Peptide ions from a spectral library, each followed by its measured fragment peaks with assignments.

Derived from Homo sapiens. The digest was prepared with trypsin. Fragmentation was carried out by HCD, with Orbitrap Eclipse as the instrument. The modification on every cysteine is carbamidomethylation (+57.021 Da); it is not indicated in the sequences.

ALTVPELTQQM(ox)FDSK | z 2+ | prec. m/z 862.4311
129.102 26 y1-H2O
141.740 30
148.851 31
155.118 29
157.133 180 a2
173.128 98
183.112 22
185.128 293 b2
185.148 26
197.128 25 internal-VP
199.108 35 internal-PE-CO
227.102 154 internal-PE
229.013 27
229.043 48
234.145 98 y2
241.154 33
242.150 34
268.128 33
268.165 857 b3-H2O
286.176 495 b3
339.239 130
340.186 62 internal-PEL
349.170 33 y3
357.250 56 a4
367.233 224 b4-H2O
385.248 25 b4
441.235 37 internal-PELT
496.240 49 y4
569.292 29 internal-PELTQ
579.276 43 y5-CH4SO
638.311 89 y11-CH4SO++
643.269 68 y5
661.310 49 y11-H2O++
661.798 30 y11-NH3++
670.312 408 y11++
697.352 44 internal-PELTQQ
707.333 47 y6-CH4SO
719.851 50 y12++
754.308 29 y6-NH3
771.329 83 y6
798.467 80
818.352 22
835.401 36
844.380 30
873.437 23
881.390 27
882.375 37
899.391 68 y7
936.437 110 y8-CH4SO
991.454 26
1000.438 201 y8
1042.482 56
1049.526 73 y9-CH4SO
1106.491 117
1113.525 128 y9
1178.584 33
1242.570 84 y10
1257.621 51
1275.230 31
1275.619 728 y11-CH4SO
1321.602 71 y11-H2O
1339.618 999 y11
1438.686 44 y12
1539.735 27 y13
Certainty: 0.99

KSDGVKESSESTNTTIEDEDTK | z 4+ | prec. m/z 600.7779
129.102 444 y1-H2O
130.086 59 y1-NH3
147.112 68 y1
153.065 54
157.099 50 internal-GV
167.081 43
187.144 49
198.087 47
199.071 68
229.020 114
248.160 353 y2
359.153 45 internal-SDGV
363.187 87 y3
466.541 62
478.221 137
487.254 210 b5
492.231 125 y4
496.898 77
499.894 67
500.228 90
500.557 98
502.576 100
503.246 80
505.903 153
508.234 71
515.247 61 b10-H2O++
524.255 78 b10++
540.864 52
545.249 43
553.767 53
559.258 50 b11-NH3++
568.265 54
591.274 60
607.257 415 y5
609.283 150 b12-H2O++
618.287 120 b12++
657.793 64
666.304 84 b13-H2O++
675.313 180 b13++
696.775 50
703.300 65
716.828 198 b14-H2O++
718.287 185 y6-H2O
725.835 100 b14++
726.351 53
736.298 999 y6
746.357 67
754.341 67
758.351 132
758.839 109
767.353 132 b15-H2O++
831.394 68
849.381 708 y7
950.427 193 y8
2292.618 52
Certainty: 0.99